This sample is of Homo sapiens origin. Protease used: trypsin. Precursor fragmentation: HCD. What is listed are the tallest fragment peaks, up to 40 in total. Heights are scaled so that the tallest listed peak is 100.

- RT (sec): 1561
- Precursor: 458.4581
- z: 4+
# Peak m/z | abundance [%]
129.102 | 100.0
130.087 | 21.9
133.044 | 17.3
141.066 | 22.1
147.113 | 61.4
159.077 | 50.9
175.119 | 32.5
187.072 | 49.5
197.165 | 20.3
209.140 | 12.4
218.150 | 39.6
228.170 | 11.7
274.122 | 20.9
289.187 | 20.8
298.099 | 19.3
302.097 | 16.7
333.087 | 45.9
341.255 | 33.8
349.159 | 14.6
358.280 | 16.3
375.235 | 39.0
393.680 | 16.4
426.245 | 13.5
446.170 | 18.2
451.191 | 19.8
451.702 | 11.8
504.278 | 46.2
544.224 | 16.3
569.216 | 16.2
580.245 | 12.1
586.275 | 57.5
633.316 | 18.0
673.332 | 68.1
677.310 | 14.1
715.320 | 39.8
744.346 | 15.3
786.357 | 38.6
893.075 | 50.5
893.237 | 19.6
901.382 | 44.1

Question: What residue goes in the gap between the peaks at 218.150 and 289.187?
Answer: Between the peaks lies a gap of 71.037, matching alanine (A), for which the residue mass is 71.037.

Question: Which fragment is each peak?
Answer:
129.10,y1-H2O
130.09,y1-NH3
133.04,immonium C(cam)
147.11,y1
159.08,DA-CO internal
187.07,DA internal
218.15,y2
228.17,b2
274.12,LC[+57.0215] internal
289.19,y3
298.10,C[+57.0215]H internal
302.10,GED internal
333.09,C[+57.0215]GD internal
341.26,b3
349.16,y6-H2O(2+)
393.68,y7(2+)
426.25,y4
446.17,LC[+57.0215]GD internal
451.19,y8(2+)
544.22,y10(2+)
586.28,y5
673.33,b6
715.32,y6
786.36,y7
901.38,y8

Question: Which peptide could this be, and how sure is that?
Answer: KVLC[+57.0215]GDAGEDAEC[+57.0215]HAAK
Certainty: almost certain
Close rivals: nothing close

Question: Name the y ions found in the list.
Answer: y1, y2, y3, y4, y5, y6, y7, y8 and y10.

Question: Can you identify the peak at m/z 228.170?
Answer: m/z 228.170 = b2; the first 2 residues (KV), charge 1+.

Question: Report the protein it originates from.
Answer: Importin-8 (IPO8, O15397), residues 724 to 740.

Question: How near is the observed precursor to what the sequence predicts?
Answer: Error in ppm: -0.2 (calculated m/z 458.4582).